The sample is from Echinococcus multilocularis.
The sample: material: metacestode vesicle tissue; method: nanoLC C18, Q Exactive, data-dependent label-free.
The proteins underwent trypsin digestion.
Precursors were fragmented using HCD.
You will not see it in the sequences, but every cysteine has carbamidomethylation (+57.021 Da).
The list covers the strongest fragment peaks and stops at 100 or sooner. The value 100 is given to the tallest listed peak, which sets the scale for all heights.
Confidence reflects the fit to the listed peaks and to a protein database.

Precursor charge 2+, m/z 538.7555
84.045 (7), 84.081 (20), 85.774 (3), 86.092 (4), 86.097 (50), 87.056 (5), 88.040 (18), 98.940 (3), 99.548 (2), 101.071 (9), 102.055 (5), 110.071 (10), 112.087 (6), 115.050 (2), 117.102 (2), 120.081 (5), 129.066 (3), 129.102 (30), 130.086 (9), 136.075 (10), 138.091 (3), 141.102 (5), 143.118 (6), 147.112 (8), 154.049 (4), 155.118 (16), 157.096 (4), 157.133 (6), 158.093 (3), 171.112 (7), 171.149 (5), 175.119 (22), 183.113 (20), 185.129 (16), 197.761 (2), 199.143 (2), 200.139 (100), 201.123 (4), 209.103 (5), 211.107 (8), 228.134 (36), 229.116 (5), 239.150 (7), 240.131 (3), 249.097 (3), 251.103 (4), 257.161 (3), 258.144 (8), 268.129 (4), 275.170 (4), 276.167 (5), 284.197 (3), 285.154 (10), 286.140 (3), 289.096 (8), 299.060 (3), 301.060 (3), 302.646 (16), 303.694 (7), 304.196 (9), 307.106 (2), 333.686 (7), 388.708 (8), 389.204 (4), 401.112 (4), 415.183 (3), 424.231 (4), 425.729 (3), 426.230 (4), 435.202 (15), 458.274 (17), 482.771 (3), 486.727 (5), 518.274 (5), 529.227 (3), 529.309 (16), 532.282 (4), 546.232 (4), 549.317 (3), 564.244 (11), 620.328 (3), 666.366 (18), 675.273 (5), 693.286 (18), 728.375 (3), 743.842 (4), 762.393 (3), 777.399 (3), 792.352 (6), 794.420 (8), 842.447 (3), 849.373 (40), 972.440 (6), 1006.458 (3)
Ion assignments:
84.045	imm(E-H2O)
84.081	imm(K-NH3)
86.097	imm(L/I)
87.056	a1
101.071	imm(Q)
102.055	imm(E)
129.102	y1-H2O
130.086	y1-NH3
143.118	int(LG-CO)
147.112	y1
157.096	int(GV)
171.112	int(LG)
200.139	a2
201.123	int(VE-CO)
211.107	b2-NH3
228.134	b2
229.116	int(VE)
257.161	a3
258.144	y2-NH3
268.129	b3-NH3
275.170	y2
285.154	b3
286.140	int(GVE)
289.096	int(CQ)
415.183	int(GVEE)
435.202	y3
546.232	y4-H2O
564.244	y4
675.273	y5-H2O
693.286	y5
792.352	y6
849.373	y7
Call: NLGVEECQK
Reliability: 99%
Elemental formula: C43H73N13O17S | Theoretical neutral mass: 1075.4968 Da | Intensity explained: 54% | Cleavages seen: 7 of 8 | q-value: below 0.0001 | Protein match: Serine:threonine protein phosphatase 2A 65 kDa (EmuJ_001104400, A0A068YJ33) | Protein positions: 54-62 | Taxon: Echinococcus multilocularis | Stretches of unproven order: N1-L2
Probable co-eluting peptide: LAVQHAPVSR (2+), giving y1 175.119, b2 185.129, b3 284.197, y4 458.274, y5 529.309, b5 549.317, y6 666.366, y7 794.420